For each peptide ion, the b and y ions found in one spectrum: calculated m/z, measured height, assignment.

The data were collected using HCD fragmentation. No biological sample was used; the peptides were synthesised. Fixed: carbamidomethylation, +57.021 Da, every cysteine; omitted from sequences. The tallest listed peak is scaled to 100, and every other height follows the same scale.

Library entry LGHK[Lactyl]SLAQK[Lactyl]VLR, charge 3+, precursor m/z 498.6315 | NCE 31
171.113	9	b2
175.119	100	y1
254.648	8	b4 2+
288.203	69	y2
294.197	11	y4 2+
298.164	24	b5 2+
308.172	17	b3
354.706	4	b6 2+
358.227	7	y5 2+
387.271	73	y3
390.224	6	b7 2+
393.745	1	y6 2+
508.288	15	b4
587.388	97	y4
595.320	46	b5
603.846	3	b10 2+
662.391	1	y10 2+
708.404	21	b6
715.446	68	y5
779.441	40	b7
786.483	37	y6
899.567	4	y7
907.500	15	b8
1107.616	1	b9

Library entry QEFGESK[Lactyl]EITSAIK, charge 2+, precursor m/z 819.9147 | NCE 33
147.113	100	y1
258.108	7	b2
260.197	4	y2
405.177	2	b3
418.266	3	y4
519.314	6	y5
632.398	3	y6
761.440	5	y7
961.556	4	y8
1048.589	7	y9
1234.652	7	y11
1381.721	5	y12
1492.717	30	b13

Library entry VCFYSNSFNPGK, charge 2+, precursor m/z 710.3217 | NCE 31
147.113	32	y1
204.134	19	y2
260.106	100	b2
301.187	80	y3
407.175	26	b3
415.230	19	y4
507.238	1	y9 2+
562.298	10	y5
580.772	1	y10 2+
649.330	11	y6
660.788	2	y11 2+
763.373	10	y7
850.405	38	y8
1013.469	37	y9
1160.537	40	y10
1320.568	1	y11

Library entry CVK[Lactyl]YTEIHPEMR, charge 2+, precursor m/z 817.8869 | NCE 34
175.119	80	y1
306.159	48	y2
532.255	75	y4
669.314	60	y5
724.333	27	b5
782.398	31	y6
853.376	26	b6
911.440	42	y7
1012.488	87	y8
1175.551	100	y9
1375.667	62	y10

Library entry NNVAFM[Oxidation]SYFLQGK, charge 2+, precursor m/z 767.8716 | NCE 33
147.113	84	y1
204.134	20	y2
229.093	100	b2
328.162	61	b3
332.193	17	y3
445.277	30	y4
592.345	22	y5
842.441	21	y7
989.476	15	y8
1207.582	26	y10

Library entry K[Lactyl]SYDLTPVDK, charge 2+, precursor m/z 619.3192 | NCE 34
147.113	26	y1
262.140	30	y2
288.155	24	b2
361.208	4	y3
394.213	3	y7 2+
451.219	11	b3
458.261	100	y4
559.309	17	y5
566.246	13	b4
672.393	12	y6
780.377	3	b6
787.420	21	y7
950.483	34	y8
1037.515	25	y9
1091.526	11	b9

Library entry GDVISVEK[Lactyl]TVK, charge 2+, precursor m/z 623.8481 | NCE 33
147.113	14	y1
173.056	10	b2
246.181	3	y2
272.124	49	b3
347.229	12	y3
385.208	3	b4
472.240	2	b5
547.345	12	y4
676.388	18	y5
775.456	20	y6
862.488	100	y7
975.572	32	y8
1074.641	1	y9
1100.583	3	b10

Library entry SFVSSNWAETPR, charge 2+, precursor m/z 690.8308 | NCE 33
175.119	10	y1
235.108	74	b2
272.172	20	y2
334.176	11	b3
373.219	19	y3
421.208	3	b4
502.262	15	y4
573.299	32	y5
759.378	23	y6
808.362	2	b7
873.421	21	y7
960.453	35	y8
1047.485	100	y9
1146.554	34	y10

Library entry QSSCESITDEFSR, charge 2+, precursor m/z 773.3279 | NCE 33
175.119	100	y1
216.098	15	b2
754.337	76	y6
867.421	37	y7

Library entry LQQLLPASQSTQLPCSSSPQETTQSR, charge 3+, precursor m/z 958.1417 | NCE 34
175.119	54	y1
242.150	22	b2
370.208	25	b3
473.733	7	y8 2+
483.293	24	b4
491.257	11	y4
592.305	12	y5
596.377	16	b5
721.348	8	y6
732.823	24	y13 2+
853.394	11	y15 2+
946.459	51	y8
1033.491	23	y9
1120.523	21	y10
1207.555	25	y11
1367.586	16	y12
1464.638	100	y13
1577.722	9	y14